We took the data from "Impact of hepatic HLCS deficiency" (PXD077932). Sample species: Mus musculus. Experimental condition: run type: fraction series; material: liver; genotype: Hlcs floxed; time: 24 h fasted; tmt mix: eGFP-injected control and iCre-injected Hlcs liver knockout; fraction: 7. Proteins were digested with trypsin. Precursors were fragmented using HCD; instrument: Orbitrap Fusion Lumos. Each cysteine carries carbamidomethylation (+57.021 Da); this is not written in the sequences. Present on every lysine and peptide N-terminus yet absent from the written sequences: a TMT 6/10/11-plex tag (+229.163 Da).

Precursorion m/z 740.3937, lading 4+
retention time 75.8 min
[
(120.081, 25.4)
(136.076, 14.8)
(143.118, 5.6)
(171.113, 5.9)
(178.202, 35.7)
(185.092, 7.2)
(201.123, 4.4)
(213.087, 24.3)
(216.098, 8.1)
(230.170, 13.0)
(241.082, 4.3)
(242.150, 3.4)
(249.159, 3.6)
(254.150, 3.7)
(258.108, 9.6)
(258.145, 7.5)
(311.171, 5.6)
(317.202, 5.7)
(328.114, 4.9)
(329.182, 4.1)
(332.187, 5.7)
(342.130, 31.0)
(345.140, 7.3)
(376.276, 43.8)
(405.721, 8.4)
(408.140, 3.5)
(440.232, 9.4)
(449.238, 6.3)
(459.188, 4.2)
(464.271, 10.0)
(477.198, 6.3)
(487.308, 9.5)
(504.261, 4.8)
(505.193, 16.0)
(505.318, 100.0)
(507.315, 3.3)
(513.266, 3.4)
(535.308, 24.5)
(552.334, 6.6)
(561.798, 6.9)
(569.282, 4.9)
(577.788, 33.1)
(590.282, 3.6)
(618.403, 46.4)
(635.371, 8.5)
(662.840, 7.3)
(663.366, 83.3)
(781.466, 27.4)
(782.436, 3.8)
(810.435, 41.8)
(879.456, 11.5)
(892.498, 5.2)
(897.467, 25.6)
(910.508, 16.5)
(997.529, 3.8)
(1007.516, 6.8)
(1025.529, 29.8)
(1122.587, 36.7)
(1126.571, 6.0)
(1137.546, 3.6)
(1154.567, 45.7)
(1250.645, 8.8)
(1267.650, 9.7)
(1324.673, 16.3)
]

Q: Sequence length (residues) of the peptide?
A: It contains 23 residues.

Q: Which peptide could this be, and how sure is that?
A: SFAQFSQEIGLASLGAPDEYIEK
Confidence: firm
Other candidates: none

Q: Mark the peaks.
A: imm F at 120.081; imm Y at 136.076; internal IG-28 at 143.118; internal IG at 171.113; internal PD-28 at 185.092; internal SL at 201.123; internal PD at 213.087; internal SQ at 216.098; intact tag at 230.170; internal GLA at 242.150; internal QE at 258.108; internal SLG at 258.145; b(1) at 317.202; internal GLAS at 329.182; internal PDE at 342.130; internal SQE at 345.140; y(1) at 376.276; internal DEY at 408.140; b(2) at 464.271; y(2)-18 at 487.308; y(6)-18^2 at 504.261; internal PDEY at 505.193; y(2) at 505.318; a(3) at 507.315; y(6)^2 at 513.266; b(3) at 535.308; y(7)^2 at 561.798; y(3) at 618.403; a(4) at 635.371; b(4) at 663.366; y(4) at 781.466; a(5) at 782.436; b(5) at 810.435; b(6)-18 at 879.456; y(5)-18 at 892.498; b(6) at 897.467; y(5) at 910.508; a(7) at 997.529; b(7)-18 at 1007.516; b(7) at 1025.529; y(7) at 1122.587; a(8) at 1126.571; b(8)-17 at 1137.546; b(8) at 1154.567; y(9) at 1250.645; b(9) at 1267.650; b(10) at 1324.673